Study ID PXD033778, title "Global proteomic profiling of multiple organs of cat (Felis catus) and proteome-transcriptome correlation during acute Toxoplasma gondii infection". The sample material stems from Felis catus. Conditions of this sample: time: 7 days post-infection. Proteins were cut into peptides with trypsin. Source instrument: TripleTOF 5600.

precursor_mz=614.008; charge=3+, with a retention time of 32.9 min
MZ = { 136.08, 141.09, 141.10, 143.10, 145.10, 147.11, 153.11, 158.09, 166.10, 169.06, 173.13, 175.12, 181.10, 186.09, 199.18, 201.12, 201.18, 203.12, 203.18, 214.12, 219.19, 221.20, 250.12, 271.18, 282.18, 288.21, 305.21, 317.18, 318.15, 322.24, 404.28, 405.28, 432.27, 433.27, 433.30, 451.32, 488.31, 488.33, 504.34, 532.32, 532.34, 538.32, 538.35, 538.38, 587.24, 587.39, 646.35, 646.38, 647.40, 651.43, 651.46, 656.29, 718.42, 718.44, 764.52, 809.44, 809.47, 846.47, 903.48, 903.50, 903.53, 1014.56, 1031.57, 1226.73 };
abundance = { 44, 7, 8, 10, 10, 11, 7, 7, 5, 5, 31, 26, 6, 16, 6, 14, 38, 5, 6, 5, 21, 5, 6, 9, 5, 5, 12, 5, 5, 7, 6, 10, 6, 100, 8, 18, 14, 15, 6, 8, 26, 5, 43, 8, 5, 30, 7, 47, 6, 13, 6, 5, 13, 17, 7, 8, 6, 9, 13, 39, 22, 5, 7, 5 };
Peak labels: y1 +R = 175.12, y2 +I = 288.21, y4 +SL = 488.31, y5 +V = 587.39, y6 +M = 718.42, y7 +Q = 846.47, y8 +G = 903.50, y9 +Q = 1031.57, b1 +[+304.2054]-Q = 433.27, b2 +V = 532.34, b3 +N = 646.38, b4 +Y = 809.44, y1-NH3 = 158.09, y2-NH3 = 271.18, a1 = 405.28, a2 = 504.34, internal SL-CO = 173.13, internal SL = 201.12, internal MVS = 318.15, imm Y = 136.08, intact tag = 305.21
Candidate sequences: {"[+304.2054]-QVNYQGQMVSLIR": "near certain"}
PTMs: an iTRAQ 8-plex tag on the N-terminus; Matched intensity: 52%; Bond coverage: 11 of 12; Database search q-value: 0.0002; Protein match: Calpain-1 catalytic subunit (IARS1, A0ABI7ZY33); Species: Felis catus; Order not fixed by the main ion series: S10-L11